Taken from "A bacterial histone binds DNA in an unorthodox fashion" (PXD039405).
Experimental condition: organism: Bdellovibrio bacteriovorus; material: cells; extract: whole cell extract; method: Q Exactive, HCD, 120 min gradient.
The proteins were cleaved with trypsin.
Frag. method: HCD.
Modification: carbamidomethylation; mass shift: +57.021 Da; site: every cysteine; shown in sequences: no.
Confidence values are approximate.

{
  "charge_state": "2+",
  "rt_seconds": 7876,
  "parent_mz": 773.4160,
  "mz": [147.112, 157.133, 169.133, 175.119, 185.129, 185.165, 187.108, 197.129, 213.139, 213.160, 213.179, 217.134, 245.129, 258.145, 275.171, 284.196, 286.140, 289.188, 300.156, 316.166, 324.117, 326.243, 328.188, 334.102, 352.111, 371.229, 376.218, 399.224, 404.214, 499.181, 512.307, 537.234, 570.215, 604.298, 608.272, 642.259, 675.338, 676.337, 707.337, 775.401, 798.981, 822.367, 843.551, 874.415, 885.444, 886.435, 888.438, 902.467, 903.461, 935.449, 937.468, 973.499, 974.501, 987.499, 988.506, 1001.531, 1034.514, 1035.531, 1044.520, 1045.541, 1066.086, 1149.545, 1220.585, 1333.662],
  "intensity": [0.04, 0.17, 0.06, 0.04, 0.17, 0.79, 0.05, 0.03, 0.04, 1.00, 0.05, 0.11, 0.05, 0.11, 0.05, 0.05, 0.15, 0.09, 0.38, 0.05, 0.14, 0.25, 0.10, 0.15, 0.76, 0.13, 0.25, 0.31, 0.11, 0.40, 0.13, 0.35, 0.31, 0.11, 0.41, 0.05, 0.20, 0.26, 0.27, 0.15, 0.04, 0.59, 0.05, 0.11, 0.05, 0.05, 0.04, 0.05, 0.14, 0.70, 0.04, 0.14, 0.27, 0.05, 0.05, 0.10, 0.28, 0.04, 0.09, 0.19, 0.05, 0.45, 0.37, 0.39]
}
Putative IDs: {"LVLADVLDVACTQ[+0.9840]K": "85%", "none of these": "15%"}
Formula: C67H116N16O23S
Precursor mass error: +3.5 ppm
Explained intensity: 59%
Bond coverage: 10 of 13
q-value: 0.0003
Residues the ladder does not order: L1-V2, C11-Q13
Fragment assignments: 147.11 -> y1; 157.13 -> internal LA-28; 185.13 -> internal LA; 185.17 -> a2; 213.16 -> b2; 258.15 -> y2-18; 284.20 -> internal VLA; 286.14 -> internal ADV; 300.16 -> internal LAD; 326.24 -> b3; 328.19 -> internal DVL; 399.22 -> internal VLAD; 512.31 -> b5; 537.23 -> y4; 608.27 -> y5; 707.34 -> y6; 822.37 -> y7; 935.45 -> y8; 1034.51 -> y9; 1149.55 -> y10; 1220.59 -> y11; 1333.66 -> y12